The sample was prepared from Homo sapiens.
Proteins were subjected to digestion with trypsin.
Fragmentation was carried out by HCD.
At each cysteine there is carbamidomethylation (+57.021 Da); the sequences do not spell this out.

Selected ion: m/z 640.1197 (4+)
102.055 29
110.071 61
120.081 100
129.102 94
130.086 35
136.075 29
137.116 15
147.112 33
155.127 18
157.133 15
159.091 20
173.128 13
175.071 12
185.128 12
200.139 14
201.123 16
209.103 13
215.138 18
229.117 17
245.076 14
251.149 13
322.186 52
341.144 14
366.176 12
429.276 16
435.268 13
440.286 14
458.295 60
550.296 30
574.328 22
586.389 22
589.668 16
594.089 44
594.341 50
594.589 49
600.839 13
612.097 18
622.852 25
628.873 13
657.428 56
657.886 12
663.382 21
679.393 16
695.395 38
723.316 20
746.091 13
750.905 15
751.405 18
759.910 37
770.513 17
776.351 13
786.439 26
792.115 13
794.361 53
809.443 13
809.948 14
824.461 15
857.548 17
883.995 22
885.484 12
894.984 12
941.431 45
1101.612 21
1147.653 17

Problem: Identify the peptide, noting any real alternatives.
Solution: IAHLDLKPENILVDESLAKPTIK
P(correct): 0.99

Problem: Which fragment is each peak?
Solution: immonium E at 102.06, immonium H at 110.07, y1-H2O+ at 129.10, y1-NH3+ at 130.09, y1+ at 147.11, a2+ at 157.13, b2+ at 185.13, b3+ at 322.19, internal PEN at 341.14, internal HLD at 366.18, y8++ at 429.28, b4+ at 435.27, y4-H2O+ at 440.29, y4+ at 458.30, b5+ at 550.30, y5+ at 586.39, y16+++ at 589.67, y21++++ at 594.09, y21++++ M+1 at 594.34, y21++++ M+2 at 594.59, y11++ at 600.84, b11++ at 622.85, y6+ at 657.43, b6+ at 663.38, b12++ at 679.39, y20+++ at 746.09, y7+ at 770.51, b14++ at 786.44, y8+ at 857.55, y16++ at 884.00, y10+ at 1101.61